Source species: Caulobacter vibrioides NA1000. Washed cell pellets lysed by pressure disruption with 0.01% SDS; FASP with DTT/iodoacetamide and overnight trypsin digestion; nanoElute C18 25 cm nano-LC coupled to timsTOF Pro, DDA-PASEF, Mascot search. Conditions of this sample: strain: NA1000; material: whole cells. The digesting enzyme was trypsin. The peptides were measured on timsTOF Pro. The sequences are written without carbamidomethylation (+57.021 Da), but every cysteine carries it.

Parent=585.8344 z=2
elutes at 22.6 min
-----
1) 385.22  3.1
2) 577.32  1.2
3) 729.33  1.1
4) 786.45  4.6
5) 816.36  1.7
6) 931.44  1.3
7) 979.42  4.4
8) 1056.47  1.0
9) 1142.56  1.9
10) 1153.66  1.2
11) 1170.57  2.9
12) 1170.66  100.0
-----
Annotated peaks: 786.45: y8; 385.22: b3 +LRD; 577.32: p-NH3++; 1170.66: p
Putative peptide: LRDPGLSTVGR
Posterior probability: 0.60
Could also be: none close
Precursor neutral mass: 1169.654 Da